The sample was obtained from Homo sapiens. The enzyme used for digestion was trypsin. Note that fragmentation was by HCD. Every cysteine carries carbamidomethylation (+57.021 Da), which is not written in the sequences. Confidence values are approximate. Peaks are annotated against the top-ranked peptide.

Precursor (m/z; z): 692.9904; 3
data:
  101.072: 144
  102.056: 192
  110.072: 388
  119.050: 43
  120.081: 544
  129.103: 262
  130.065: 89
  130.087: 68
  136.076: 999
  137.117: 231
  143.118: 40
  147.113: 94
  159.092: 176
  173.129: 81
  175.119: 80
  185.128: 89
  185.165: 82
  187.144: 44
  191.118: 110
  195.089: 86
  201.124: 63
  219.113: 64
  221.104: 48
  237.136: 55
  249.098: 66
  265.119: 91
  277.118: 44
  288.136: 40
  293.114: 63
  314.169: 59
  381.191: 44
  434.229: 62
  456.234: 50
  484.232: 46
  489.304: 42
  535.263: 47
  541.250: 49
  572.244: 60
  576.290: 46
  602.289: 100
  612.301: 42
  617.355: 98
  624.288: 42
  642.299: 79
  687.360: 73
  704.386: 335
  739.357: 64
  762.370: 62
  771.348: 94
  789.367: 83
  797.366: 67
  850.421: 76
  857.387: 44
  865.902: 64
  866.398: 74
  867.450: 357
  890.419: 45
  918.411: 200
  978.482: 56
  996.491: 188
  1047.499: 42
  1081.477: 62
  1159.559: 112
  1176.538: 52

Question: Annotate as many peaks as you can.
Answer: immonium Q = 101.072, immonium E = 102.056, immonium H = 110.072, immonium F = 120.081, y1-H2O = 129.103, y1-NH3 = 130.087, immonium Y = 136.076, y1 = 147.113, immonium W = 159.092, a2 = 191.118, internal-HG = 195.089, b2 = 219.113, internal-EY-CO = 265.119, internal-FE = 277.118, internal-EY = 293.114, y6 2+ = 434.229, a4 = 456.234, b4 = 484.232, internal-YSQR = 535.263, b5 = 541.250, y4 = 617.355, b6-H2O = 624.288, b6 = 642.299, y5-NH3 = 687.360, y5 = 704.386, b7 = 789.367, y12 2+ = 797.366, y6-NH3 = 850.421, y13-NH3 2+ = 857.387, y13 2+ = 865.902, y13 2+ M+1 = 866.398, y6 = 867.450, a8 = 890.419, b8 = 918.411, y7-H2O = 978.482, y7 = 996.491, b9 = 1081.477, y8 = 1159.559

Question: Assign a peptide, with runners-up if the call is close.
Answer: FAQHGTFEYEYSQRWK (confident)

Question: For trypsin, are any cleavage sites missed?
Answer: Uncut after R14; total 1.

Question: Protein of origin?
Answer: Splicing factor, proline- and glutamine-rich (SFPQ, P23246), residues 480 to 495.